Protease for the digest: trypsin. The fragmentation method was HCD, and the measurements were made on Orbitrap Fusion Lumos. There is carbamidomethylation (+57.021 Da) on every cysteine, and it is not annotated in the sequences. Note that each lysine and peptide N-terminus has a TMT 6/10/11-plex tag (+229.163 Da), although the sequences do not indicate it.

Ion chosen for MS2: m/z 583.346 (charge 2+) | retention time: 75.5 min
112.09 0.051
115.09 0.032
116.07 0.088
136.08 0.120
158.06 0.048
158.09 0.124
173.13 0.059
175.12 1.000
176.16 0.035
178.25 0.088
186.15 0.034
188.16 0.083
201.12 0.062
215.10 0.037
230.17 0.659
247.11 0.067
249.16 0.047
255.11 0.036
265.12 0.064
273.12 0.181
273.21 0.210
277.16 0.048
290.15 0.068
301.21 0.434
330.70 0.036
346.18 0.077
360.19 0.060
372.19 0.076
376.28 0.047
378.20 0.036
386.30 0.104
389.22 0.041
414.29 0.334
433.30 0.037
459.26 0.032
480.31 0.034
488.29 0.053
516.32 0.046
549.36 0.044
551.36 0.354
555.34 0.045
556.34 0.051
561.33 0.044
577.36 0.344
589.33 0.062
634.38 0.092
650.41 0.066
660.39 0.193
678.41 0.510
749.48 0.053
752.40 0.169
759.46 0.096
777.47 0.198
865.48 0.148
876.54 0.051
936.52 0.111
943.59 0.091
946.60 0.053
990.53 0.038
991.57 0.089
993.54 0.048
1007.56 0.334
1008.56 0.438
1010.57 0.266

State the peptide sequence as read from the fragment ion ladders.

The 2+ precursor at m/z 583.346 corresponds to a neutral mass of 1164.677 Da.

Here is the y series, read from the C-terminus and starting from water plus a proton (19.018):
y1 175.12: +156.10 = R
y2 290.15: +115.03 = D
y3 389.22: +99.07 = V
y4 488.29: +99.07 = V
y5 589.33: +101.04 = T
y6 752.40: +163.07 = Y
y7 865.48: +113.08 = L/I
End of the y ladder to MH+: 300.20 = A with the terminal +229.16

b series (read from the N-terminus; start 1.007, a proton):
b1 301.21: +300.20 = A with the terminal +229.16
b2 414.29: +113.08 = L/I
b3 577.36: +163.07 = Y
b4 678.41: +101.05 = T
b5 777.47: +99.06 = V
b6 876.54: +99.07 = V
b7 991.57: +115.03 = D
Between the last b ion and the whole peptide (MH+ - H2O): 156.10 = R

The spectrum is assigned to AIYTVVDR, calculated mass 1164.671 Da. Telling L from I takes more than these masses.

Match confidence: 0.99
Marked peaks:
y1+ 175.12
y2+ 290.15
y3+ 389.22
y4+ 488.29
y5+ 589.33
y6+ 752.40
y7+ 865.48
b1+ 301.21
b2+ 414.29
b3+ 577.36
b4+ 678.41
b5+ 777.47
b6+ 876.54
b7+ 991.57
y1-NH3+ 158.09
y2-NH3+ 273.12
y3-NH3+ 372.19
b4-H2O+ 660.39
b5-H2O+ 759.46
a1+ 273.21
a2+ 386.30
a3+ 549.36
a4+ 650.41
a5+ 749.48
int(TV-CO) 173.13
int(TV) 201.12
int(VD) 215.10
int(YT-H2O) 247.11
int(IY-CO) 249.16
int(YT) 265.12
int(IY) 277.16
int(IYT-H2O) 360.19
int(IYT) 378.20
immonium R-NH3 112.09
immonium Y 136.08
intact tag 230.17